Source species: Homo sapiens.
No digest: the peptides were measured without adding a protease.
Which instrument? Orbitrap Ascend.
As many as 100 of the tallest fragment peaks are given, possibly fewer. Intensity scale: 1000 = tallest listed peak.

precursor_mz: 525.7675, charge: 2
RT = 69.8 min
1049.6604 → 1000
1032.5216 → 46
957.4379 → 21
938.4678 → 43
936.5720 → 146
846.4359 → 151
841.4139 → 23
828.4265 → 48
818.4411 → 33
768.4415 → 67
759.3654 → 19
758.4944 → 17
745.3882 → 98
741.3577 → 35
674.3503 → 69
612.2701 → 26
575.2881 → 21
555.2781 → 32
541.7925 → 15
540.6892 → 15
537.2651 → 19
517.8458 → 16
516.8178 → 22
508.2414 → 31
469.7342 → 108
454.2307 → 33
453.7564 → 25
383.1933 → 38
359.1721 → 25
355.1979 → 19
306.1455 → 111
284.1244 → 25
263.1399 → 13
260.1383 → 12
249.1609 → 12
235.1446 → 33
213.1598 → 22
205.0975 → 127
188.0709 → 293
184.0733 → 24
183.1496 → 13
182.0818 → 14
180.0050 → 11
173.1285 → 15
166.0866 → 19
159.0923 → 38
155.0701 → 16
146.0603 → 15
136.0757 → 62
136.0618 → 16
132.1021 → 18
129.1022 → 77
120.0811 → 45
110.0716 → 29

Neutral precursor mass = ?
M = (m/z − 1.00728) × 2 = 1049.520 Da.

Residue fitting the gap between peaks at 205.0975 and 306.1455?
The residue mass of threonine (T) is 101.0477, which matches the gap of 101.0480.

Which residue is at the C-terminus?
W, tryptophan.

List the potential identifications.
KYPDAVATW
ID confidence: confident, 99%

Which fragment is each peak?
205.10 y1+ +W | 306.15 y2+ +T | 759.37 y7+ | 575.29 b5+ | 674.35 b6+ +V | 745.39 b7+ +A | 846.44 b8+ +T | 359.17 y3-H2O+ | 741.36 y7-H2O+ | 828.43 b8-H2O+ | 818.44 a8+ | 284.12 int(PDA) | 383.19 int(PDAV) | 454.23 int(PDAVA) | 555.28 int(PDAVAT) | 136.08 imm. Y | 159.09 imm. W

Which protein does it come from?
Osteopontin (SPP1, P10451), residues 35 to 43.

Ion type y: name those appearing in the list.
y1, y2 and y7.